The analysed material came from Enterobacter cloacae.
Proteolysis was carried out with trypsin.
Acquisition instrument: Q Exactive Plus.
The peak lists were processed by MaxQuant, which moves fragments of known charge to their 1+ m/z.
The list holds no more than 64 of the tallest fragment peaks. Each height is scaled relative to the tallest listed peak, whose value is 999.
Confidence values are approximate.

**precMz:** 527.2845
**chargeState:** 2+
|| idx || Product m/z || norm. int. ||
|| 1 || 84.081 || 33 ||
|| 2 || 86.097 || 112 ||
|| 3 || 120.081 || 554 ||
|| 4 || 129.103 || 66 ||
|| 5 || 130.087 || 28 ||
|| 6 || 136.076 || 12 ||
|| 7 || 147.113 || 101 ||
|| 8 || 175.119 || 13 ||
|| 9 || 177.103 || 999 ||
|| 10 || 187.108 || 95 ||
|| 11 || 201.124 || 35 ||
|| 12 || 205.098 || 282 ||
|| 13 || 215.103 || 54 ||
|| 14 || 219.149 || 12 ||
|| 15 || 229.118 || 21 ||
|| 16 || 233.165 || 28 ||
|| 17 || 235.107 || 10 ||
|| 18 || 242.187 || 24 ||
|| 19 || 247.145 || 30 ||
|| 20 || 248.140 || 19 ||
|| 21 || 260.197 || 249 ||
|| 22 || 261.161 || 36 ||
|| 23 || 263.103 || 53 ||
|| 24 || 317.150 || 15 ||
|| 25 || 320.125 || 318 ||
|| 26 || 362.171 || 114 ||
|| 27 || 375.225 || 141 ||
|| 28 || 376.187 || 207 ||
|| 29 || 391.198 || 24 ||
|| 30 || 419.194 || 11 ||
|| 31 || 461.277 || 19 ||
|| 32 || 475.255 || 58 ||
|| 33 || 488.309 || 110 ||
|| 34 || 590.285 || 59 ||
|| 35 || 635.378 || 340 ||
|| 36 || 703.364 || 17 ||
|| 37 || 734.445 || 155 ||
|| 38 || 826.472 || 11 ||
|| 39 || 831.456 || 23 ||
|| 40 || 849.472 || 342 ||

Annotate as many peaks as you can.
{"a_2": 177.103, "imm(F)": 120.081, "y_7": 849.472, "y_5": 635.378, "b_3": 320.125, "b_2": 205.098, "y_2": 260.197, "internal FLD": 376.187, "y_6": 734.445, "y_3": 375.225, "internal FDV": 362.171, "imm(L/I)": 86.097, "y_4": 488.309, "y_1": 147.113, "internal DV-CO": 187.108, "y_1-H2O": 129.103, "internal DVFL": 475.255, "internal DV": 215.103, "internal FD": 263.103, "internal FL": 261.161, "internal LD-CO": 201.124, "imm(K-NH3)": 84.081, "internal VF": 247.145, "internal FL-CO": 233.165, "y_1-NH3": 130.087, "y_2-H2O": 242.187, "a_4": 391.198, "y_7-H2O": 831.456, "internal LD": 229.118, "internal VF-CO": 219.149, "b_4": 419.194, "internal FD-CO": 235.107}

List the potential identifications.
GFDVFLDLK
Certainty: very strong, 99%

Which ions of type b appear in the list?
b2, b3 and b4.